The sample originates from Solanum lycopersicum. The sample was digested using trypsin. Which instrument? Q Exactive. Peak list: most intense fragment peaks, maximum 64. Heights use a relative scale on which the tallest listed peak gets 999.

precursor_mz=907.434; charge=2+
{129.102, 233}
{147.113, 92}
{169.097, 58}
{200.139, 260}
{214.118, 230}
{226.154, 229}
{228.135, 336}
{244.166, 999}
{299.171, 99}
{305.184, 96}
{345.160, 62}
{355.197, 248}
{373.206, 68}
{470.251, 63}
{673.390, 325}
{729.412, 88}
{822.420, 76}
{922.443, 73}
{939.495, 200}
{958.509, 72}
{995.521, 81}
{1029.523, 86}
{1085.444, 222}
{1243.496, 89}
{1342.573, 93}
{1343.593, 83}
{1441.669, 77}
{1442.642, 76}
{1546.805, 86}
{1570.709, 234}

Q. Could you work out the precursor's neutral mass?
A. Neutral mass: 1812.853 Da; formula: (m/z − 1.00728) × 2.

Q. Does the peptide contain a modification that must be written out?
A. Yes, namely carbamidomethylation on C5.

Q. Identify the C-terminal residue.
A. K, lysine.

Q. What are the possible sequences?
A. VNMTC(cam)VNHETGVVEPK (firm)

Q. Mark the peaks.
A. {"y2": 244.166, "y3-H2O": 355.197, "b14": 1570.709, "y1-H2O": 129.102, "b2": 214.118, "y2-H2O": 226.154, "b9": 1085.444, "b12": 1342.573, "y1": 147.113, "b11": 1243.496, "y7": 729.412, "y9": 995.521, "b13": 1441.669, "y3": 373.206, "b3": 345.160}

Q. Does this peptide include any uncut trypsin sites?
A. Count: 0.

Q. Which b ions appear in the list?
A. b2, b3, b9, b11, b12, b13 and b14.

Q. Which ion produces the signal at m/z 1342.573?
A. At m/z 1342.573: b12, corresponding to the first 12 residues (VNMTCVNHETGV), charge 1+.